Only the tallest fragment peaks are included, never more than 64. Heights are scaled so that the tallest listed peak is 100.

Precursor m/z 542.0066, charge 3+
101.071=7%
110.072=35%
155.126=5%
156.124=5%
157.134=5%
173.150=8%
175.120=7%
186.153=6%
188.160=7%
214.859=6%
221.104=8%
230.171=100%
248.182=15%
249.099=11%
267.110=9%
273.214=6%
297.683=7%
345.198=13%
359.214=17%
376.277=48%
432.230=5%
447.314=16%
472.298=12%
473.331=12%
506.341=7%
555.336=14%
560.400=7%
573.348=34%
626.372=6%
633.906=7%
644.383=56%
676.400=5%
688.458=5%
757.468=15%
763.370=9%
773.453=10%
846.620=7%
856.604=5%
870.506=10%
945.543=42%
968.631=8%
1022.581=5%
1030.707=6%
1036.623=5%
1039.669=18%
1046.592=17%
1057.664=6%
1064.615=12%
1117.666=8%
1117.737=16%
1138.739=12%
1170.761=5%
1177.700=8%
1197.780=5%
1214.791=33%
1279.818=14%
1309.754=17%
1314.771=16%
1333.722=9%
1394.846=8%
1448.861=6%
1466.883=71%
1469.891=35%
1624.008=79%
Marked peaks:
376.277  y1
447.314  y2
560.400  y3
688.458  y4
1279.818  y7
345.198  b1
432.230  b2
1064.615  b5
1177.700  b6
1036.623  a5
1624.008  prec
101.071  imm(Q)
230.171  cleaved tag
Assignment: (tmt)-DSFK(tmt)QLAK(tmt) (90%)
PTMs: a TMT 6/10/11-plex tag on the N-terminus, a TMT 6/10/11-plex tag on K4 and a TMT 6/10/11-plex tag on K8
Formula: C66[13C]12H129N14[15N]3O19
Theoretical neutral mass: 1622.9964 Da
Mass error: +0.9 ppm
Bond coverage: 6 of 7
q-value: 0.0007
Protein: Protein NEDD1 (NEDD1, Q8NHV4)
Taxon: Homo sapiens
Observed mass: 1622.998 Da
Order not shown by the fragments: F3-K4

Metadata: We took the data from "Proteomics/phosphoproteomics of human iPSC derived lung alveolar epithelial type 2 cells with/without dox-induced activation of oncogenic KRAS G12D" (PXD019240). The biological material was derived from Homo sapiens. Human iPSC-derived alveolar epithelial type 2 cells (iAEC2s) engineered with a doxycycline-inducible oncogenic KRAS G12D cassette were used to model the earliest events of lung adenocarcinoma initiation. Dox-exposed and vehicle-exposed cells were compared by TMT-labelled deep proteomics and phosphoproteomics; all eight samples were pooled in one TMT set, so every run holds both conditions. Sample details: strain: iPSC line with NKX2-1 GFP and SFTPC tdTomato reporters; material: iPSC-derived alveolar epithelial type 2 cells; genotype: doxycycline-inducible KRAS G12D in AAVS1; extract: whole proteome; tmt mix: doxycycline vs vehicle. Enzyme: trypsin. Measured on Q Exactive HF-X. Fragment peaks have been charge-reduced to 1+ wherever their charge could be determined.